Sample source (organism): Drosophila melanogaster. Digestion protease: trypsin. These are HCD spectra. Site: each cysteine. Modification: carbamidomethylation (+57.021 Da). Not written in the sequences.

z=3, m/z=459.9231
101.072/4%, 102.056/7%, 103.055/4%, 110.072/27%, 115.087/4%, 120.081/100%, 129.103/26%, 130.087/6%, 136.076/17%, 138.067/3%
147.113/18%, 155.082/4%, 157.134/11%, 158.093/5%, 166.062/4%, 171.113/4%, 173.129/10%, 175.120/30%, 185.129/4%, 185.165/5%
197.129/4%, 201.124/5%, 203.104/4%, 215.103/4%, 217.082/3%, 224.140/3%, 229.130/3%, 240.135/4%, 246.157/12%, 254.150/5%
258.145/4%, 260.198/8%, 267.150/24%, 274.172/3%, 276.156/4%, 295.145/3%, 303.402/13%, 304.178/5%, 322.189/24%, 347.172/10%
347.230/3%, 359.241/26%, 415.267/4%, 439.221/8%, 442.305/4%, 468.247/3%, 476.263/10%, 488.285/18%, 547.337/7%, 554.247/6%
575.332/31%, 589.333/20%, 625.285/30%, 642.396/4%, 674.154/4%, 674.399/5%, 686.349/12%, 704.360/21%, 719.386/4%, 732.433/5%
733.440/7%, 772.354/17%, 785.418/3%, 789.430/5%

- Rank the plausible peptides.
  * ALHPGVVDTELAR | 99%

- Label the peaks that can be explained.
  {"175.120": "y1", "246.157": "y2", "359.241": "y3", "488.285": "y4", "589.333": "y5", "704.360": "y6", "185.129": "b2", "322.189": "b3", "476.263": "b5", "575.332": "b6", "674.399": "b7", "789.430": "b8", "158.093": "y1-NH3", "229.130": "y2-NH3", "686.349": "y6-H2O", "785.418": "y7-H2O", "304.178": "b3-H2O", "157.134": "a2", "547.337": "a6", "254.150": "internal PGV", "468.247": "internal PGVVD", "102.056": "imm. E", "110.072": "imm. H"}